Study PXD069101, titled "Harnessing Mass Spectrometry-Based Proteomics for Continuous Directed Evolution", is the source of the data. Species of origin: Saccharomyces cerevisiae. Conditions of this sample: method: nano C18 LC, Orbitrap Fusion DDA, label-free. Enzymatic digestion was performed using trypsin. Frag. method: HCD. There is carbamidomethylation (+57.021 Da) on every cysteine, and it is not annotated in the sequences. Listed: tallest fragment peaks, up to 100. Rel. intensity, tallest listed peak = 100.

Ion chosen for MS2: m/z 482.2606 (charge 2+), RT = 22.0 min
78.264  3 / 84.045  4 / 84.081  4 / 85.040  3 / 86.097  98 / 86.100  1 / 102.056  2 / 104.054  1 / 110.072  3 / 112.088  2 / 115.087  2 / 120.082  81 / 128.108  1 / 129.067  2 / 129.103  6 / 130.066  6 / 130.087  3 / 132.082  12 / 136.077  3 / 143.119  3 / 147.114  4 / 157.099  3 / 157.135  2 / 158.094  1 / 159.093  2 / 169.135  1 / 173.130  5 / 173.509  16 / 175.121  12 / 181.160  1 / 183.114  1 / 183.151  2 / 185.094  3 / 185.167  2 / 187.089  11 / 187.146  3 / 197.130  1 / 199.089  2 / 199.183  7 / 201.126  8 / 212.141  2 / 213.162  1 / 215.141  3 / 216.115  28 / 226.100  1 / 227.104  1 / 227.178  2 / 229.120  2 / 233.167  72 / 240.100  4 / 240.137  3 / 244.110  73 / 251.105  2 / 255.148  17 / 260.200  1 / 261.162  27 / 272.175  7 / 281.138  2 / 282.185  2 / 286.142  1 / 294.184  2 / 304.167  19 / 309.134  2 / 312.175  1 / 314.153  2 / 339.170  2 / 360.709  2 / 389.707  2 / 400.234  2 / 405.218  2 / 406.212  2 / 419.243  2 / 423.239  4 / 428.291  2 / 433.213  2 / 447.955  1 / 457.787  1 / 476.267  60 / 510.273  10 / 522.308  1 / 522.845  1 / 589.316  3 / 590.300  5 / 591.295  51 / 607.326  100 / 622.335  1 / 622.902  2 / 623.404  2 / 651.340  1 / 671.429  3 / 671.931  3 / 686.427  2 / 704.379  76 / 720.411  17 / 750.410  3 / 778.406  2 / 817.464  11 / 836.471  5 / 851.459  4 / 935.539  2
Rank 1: GWLPSFTR - high
Calculated mass: 962.4974 Da; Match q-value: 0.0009; From protein: Mitochondrial dicarboxylate transporter (DIC1, Q06143); Protein's organism: Saccharomyces cerevisiae
Identified fragments:
m/z 86.097: Imm-L/I
m/z 112.088: Imm-R-NH3
m/z 120.082: Imm-F
m/z 157.099: internal PS-CO
m/z 158.094: y1-NH3
m/z 159.093: Imm-W
m/z 175.121: y1
m/z 185.094: internal PS
m/z 216.115: a2
m/z 226.100: b2-H2O
m/z 244.110: b2
m/z 304.167: y5++
m/z 360.709: y6++
m/z 406.212: y3-NH3
m/z 423.239: y3
m/z 433.213: internal PSFT
m/z 510.273: y4
m/z 589.316: y5-H2O
m/z 590.300: y5-NH3
m/z 607.326: y5
m/z 720.411: y6